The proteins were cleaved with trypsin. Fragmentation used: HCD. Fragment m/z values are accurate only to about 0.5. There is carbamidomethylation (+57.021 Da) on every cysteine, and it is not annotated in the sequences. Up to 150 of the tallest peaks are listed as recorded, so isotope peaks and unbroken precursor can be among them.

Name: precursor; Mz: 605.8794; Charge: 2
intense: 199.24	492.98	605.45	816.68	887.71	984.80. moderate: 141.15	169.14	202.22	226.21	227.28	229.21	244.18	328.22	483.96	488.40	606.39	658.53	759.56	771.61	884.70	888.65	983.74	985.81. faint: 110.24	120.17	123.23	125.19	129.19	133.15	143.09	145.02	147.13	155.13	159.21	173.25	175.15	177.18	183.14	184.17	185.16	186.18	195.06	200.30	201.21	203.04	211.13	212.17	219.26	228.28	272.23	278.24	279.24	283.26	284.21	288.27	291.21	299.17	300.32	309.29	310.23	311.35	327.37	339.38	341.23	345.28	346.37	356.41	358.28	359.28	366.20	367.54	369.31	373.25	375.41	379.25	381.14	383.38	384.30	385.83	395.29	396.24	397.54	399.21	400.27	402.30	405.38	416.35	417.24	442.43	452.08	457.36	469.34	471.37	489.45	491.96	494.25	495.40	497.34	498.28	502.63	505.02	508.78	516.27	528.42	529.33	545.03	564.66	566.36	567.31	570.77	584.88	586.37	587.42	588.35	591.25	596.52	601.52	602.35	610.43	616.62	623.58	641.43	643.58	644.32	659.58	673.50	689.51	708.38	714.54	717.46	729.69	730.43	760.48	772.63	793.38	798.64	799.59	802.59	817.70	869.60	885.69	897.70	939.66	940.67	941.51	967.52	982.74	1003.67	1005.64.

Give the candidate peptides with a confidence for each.
LIPAGTGLLTVR, probability 0.99

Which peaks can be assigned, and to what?
175.15: y1+, 375.41: y3+, 488.40: y4+, 601.52: y5+, 658.53: y6+, 759.56: y7+, 816.68: y8+, 887.71: y9+, 984.80: y10+, 492.98: y10++, 227.28: b2+, 395.29: b4+, 610.43: b7+, 358.28: y3-NH3+, 869.60: y9-H2O+, 483.96: y10-H2O++, 199.24: a2+, 489.45: y4+ isotope, 602.35: y5+ isotope, 659.58: y6+ isotope, 760.48: y7+ isotope, 817.70: y8+ isotope, 888.65: y9+ isotope, 985.81: y10+ isotope

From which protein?
DNA-directed RNA polymerase subunit beta' (rpoC, Q9RVW0), residues 1491 to 1502.